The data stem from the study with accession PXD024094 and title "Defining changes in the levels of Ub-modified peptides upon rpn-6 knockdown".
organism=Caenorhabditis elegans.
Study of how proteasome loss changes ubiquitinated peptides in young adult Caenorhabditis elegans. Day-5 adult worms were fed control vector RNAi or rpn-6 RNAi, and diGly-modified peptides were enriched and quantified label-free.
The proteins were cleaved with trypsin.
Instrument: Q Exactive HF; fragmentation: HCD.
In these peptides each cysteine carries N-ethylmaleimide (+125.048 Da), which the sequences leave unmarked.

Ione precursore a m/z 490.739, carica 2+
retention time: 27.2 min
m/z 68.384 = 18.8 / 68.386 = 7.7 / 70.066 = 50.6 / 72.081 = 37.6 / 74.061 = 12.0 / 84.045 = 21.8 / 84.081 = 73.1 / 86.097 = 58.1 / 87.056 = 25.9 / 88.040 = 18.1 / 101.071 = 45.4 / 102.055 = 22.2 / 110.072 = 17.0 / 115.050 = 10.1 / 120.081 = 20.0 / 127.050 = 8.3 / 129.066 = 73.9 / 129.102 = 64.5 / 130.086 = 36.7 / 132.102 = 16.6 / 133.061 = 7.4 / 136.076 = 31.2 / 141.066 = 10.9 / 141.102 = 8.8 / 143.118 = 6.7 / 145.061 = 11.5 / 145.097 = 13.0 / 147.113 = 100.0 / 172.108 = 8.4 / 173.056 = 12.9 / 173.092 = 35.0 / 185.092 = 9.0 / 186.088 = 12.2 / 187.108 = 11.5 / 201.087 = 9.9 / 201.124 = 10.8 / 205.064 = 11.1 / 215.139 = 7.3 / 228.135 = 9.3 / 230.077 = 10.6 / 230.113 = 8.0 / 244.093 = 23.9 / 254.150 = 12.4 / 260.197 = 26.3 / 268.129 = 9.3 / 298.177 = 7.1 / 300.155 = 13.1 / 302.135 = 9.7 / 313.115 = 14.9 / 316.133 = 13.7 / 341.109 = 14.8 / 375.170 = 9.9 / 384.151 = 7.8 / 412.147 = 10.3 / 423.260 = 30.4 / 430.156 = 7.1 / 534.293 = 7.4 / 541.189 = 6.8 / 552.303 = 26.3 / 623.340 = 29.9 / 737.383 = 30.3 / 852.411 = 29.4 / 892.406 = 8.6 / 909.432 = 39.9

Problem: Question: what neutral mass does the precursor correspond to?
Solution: Neutral mass: 979.463 Da; formula: (m/z − 1.00728) × 2.

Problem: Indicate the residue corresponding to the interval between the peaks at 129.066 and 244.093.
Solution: The gap amounts to 115.027; the matching residue is aspartate (D) at residue mass 115.027.

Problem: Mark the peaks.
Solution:
147.113 → y1 +K
260.197 → y2 +I
423.260 → y3 +Y
552.303 → y4 +E
623.340 → y5 +A
737.383 → y6 +N
852.411 → y7 +D
909.432 → y8 +G
129.066 → b2 +AG
244.093 → b3 +D
129.102 → y1-H2O
130.086 → y1-NH3
534.293 → y4-H2O
892.406 → y8-NH3
341.109 → b4-NH3
412.147 → b5-NH3
541.189 → b6-NH3
101.071 → a2
145.061 → int. GD-CO
173.056 → int. GD
173.092 → int. AE-CO
186.088 → int. NA
201.087 → int. AE
230.077 → int. DN
430.156 → int. DNAE
84.045 → immonium E-H2O
84.081 → immonium K-NH3
86.097 → immonium L/I
87.056 → immonium N
88.040 → immonium D
102.055 → immonium E
136.076 → immonium Y

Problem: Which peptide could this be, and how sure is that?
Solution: AGDNAEYIK
Chance of being right: 0.99

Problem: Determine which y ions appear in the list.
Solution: y1, y2, y3, y4, y5, y6, y7 and y8.

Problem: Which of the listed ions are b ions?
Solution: b2 and b3.

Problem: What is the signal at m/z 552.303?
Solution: m/z 552.303 is identified as y4, representing the last 4 residues (EYIK), charge 1+.

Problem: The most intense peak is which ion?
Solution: That peak, m/z 147.113, is y1: the last residue (K), charge 1+.